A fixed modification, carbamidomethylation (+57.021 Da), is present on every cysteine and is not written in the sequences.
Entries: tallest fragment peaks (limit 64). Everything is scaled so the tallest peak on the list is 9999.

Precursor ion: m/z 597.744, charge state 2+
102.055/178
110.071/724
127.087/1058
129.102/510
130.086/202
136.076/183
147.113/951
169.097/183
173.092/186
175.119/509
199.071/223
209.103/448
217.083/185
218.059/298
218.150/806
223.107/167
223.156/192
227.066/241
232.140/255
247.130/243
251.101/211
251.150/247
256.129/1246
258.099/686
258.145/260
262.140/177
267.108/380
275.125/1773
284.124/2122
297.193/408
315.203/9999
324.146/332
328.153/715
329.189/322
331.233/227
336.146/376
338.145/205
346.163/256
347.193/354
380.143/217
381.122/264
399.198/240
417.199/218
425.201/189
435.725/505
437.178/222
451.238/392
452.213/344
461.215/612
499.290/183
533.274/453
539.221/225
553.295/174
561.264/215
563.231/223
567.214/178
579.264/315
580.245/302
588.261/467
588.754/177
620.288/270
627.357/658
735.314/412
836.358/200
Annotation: y1 +K at 147.113; y5 at 620.288; y6 +D at 735.314; y7 +T at 836.358; y1-H2O at 129.102; y1-NH3 at 130.086; y2-H2O at 258.145; b2-H2O at 227.066; a1 at 102.055; a2 at 217.083
Likeliest peptide: EDNTDTDQEK (prob. 90%)
Formula: C45H71N13O25 | Calculated mass: 1193.4684 Da | Intensity explained: 10% | Cleavages seen: 4 of 9 | Species: Homo sapiens | Precursor neutral mass: 1193.473 Da

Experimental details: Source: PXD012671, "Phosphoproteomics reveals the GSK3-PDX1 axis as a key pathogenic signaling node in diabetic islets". Species listed for the study: Homo sapiens and Mus musculus. Sample conditions: material: pancreatic islets. Protease: trypsin. How were the spectra acquired? On Q Exactive, using HCD.